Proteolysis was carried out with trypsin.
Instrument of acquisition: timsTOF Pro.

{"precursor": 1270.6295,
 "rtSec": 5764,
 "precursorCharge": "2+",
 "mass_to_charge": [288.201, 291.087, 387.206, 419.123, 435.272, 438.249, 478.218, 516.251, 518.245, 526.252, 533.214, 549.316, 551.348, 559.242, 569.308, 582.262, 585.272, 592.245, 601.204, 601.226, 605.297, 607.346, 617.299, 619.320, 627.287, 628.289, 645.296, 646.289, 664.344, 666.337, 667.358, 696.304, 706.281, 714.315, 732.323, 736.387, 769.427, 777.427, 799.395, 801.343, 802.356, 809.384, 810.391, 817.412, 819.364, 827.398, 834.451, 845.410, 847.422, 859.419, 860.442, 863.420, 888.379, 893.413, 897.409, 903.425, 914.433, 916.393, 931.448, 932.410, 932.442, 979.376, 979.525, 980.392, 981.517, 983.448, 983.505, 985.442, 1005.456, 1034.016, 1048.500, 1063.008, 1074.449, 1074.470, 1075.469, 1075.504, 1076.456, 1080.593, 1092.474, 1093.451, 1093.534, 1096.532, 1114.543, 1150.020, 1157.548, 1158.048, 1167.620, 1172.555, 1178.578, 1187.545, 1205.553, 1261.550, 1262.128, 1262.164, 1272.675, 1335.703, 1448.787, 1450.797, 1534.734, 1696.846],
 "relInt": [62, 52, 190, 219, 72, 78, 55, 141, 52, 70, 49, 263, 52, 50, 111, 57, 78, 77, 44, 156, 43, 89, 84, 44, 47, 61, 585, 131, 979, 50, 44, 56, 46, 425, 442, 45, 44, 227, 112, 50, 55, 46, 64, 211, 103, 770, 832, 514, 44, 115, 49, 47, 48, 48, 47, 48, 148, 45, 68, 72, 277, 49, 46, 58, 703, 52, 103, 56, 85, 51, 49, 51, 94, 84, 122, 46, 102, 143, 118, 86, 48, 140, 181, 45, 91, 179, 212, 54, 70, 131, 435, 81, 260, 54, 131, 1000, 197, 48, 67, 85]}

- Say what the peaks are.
  y2+ +IR 288.201; y3+ +F 435.272; y4+ +N 549.316; y5+ +D 664.344; y6+ +I 777.427; y7+ +G 834.451; y8+ +F 981.517; y9+ +V 1080.593; y10+ +S 1167.620; y12+ +PA 1335.703; y13+ +L 1448.787; y20++ 1157.548; b3+ +LLC(+57.02) 387.206; b4+ +E 516.251; b5+ +E 645.296; b6+ +S 732.323; b7+ +I 845.410; b8+ +S 932.442; b9+ +C(+57.02) 1092.474; b10+ +L 1205.553; y7-NH3+ 817.412; b5-H2O+ 627.287; b6-H2O+ 714.315; b7-H2O+ 827.398; b8-H2O+ 914.433; b9-H2O+ 1074.470; b10-H2O+ 1187.545; a5+ 617.299; p-NH3++ 1262.128; internal-C(+57.02)EE 419.123; y20++ isotope 1158.048

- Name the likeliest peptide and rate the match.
  LLC(+57.02)EESISC(+57.02)LPASVFGIDNFIR
Confidence in the match: confident, 99%

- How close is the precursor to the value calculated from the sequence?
  The calculated m/z is 1270.6298, so the error is -0.2 ppm.

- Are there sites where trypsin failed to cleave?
  Zero.

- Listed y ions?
  y2, y3, y4, y5, y6, y7, y8, y9, y10, y12, y13 and y20.

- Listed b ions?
  b3, b4, b5, b6, b7, b8, b9 and b10.